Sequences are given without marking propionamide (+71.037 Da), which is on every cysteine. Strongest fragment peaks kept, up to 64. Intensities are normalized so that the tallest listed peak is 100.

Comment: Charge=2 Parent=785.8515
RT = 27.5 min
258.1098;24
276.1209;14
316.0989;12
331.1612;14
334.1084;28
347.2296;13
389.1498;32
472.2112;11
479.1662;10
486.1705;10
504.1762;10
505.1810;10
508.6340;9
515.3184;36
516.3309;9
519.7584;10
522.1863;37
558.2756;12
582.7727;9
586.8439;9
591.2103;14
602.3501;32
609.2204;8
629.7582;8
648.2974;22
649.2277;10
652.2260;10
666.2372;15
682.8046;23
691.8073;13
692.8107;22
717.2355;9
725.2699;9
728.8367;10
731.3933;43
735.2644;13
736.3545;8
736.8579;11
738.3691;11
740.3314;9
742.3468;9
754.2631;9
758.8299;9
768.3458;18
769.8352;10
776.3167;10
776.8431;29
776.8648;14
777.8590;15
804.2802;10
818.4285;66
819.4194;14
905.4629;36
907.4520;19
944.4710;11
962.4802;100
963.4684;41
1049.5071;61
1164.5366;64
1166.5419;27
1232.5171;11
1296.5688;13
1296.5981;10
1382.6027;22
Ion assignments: 347.2296 is y3, 515.3184 is y5, 602.3501 is y6, 731.3933 is y7, 818.4285 is y8, 905.4629 is y9, 962.4802 is y10, 1049.5071 is y11, 1164.5366 is y12, 582.7727 is y12^2, 648.2974 is y13^2, 1382.6027 is y14, 691.8073 is y14^2, 276.1209 is b3, 522.1863 is b5, 609.2204 is b6, 666.2372 is b7, 944.4710 is y10-18, 682.8046 is y14-18^2, 258.1098 is b3-18, 389.1498 is b4-18, 504.1762 is b5-18, 591.2103 is b6-18, 735.2644 is b8-18, 776.8431 is precursor-18^2, 316.0989 is int(SMD-18), 334.1084 is int(SMD)
Sequence: STSMDSGSSESPASLK
Estimated probability: 99%
Mods: none
Calculated monoisotopic mass: 1569.6828 Da
Mass error: +3.6 ppm
Cleavages seen: 11 of 15
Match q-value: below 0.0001
Species: Homo sapiens
Measured neutral mass: 1569.688 Da
Residues the ladder does not order: S1-T2, P12-A13, S14-K16

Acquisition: Organism(s): Homo sapiens. Sample details: material: cerebral cortex; clinical group: Alzheimer disease; extract: sarkosyl-insoluble fraction. Peptides were produced with trypsin as the protease. The instrument was timsTOF Pro.